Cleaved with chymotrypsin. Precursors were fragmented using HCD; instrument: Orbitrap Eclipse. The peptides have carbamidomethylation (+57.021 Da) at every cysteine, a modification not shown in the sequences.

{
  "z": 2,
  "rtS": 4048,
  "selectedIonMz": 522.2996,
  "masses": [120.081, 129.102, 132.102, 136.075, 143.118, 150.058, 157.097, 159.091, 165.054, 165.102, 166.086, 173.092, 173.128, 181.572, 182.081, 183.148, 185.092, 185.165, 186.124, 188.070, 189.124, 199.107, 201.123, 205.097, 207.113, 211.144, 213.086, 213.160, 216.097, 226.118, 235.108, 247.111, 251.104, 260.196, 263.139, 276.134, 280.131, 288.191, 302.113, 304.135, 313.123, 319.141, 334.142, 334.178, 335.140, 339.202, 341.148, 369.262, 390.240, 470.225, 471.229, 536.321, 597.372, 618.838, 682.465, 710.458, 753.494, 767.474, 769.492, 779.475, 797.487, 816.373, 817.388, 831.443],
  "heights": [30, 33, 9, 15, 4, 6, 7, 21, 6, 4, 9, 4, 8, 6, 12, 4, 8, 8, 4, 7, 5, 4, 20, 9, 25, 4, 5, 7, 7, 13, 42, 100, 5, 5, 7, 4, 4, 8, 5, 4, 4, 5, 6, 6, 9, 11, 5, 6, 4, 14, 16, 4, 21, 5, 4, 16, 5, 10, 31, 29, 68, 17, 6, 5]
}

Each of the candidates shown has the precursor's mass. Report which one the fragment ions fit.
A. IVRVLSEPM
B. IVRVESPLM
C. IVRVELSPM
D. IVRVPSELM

C

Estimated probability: 0.99
Annotated peaks: y(1) 150.058, a(2) 185.165, b(2) 213.160, y(2) 247.111, y(3) 334.142, b(3) 369.262, b(7)-H2O^2+ 390.240, b(5) 597.372, a(6) 682.465, b(6) 710.458, a(7) 769.492, b(7)-H2O 779.475, b(7) 797.487, y(7) 831.443